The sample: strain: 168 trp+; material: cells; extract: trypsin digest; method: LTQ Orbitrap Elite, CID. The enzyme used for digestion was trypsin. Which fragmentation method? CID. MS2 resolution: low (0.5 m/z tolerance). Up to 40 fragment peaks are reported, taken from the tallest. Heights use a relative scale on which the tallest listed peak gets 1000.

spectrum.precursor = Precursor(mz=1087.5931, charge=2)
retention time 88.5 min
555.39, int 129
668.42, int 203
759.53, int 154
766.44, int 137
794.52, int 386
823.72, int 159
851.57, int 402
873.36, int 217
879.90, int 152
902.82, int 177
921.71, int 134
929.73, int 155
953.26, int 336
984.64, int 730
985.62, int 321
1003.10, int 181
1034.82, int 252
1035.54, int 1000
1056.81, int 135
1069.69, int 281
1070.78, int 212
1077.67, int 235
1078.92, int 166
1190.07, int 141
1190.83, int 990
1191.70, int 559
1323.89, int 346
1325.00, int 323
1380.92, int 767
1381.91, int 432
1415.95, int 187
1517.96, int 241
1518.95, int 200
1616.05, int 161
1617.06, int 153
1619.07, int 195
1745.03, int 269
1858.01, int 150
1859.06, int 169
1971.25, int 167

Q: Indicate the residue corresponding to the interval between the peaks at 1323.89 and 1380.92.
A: It works out to 57.03, which fits glycine (G) (residue mass 57.02).

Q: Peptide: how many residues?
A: 21 residues in total.

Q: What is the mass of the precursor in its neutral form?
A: In daltons, 2173.172, from (m/z − 1.00728) × 2.

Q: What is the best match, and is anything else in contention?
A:
  VAVTGQTHGPELPQSIELIGK [high]

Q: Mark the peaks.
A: y7 or y14(2+) = 759.53 | b8 = 794.52 | b9 = 851.57 | y17(2+) = 902.82 | b18(2+) = 929.73 | y18(2+) = 953.26 | y9 = 984.64 | y9+i = 985.62 | b11 = 1077.67 | parent-H2O(2+) = 1078.92 | b12 = 1190.83 | b12+i = 1191.70 | y12 = 1323.89 | y12+i = 1325.00 | y13 = 1380.92 | y13+i = 1381.91 | b14 = 1415.95 | y14 = 1517.96 | y14+i = 1518.95 | b16 = 1616.05 | b16+i = 1617.06 | y15 = 1619.07 | b17 = 1745.03 | b18 = 1858.01 | b18+i = 1859.06 | b19 = 1971.25

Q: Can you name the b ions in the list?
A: b8, b9, b11, b12, b14, b16, b17, b18 and b19.

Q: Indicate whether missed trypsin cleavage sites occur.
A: Missed cleavages: none.

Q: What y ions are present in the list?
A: y9, y12, y13, y14, y15, y17 and y18.

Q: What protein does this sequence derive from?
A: Glutamate--tRNA ligase (gltX, P22250), residues 453 to 473.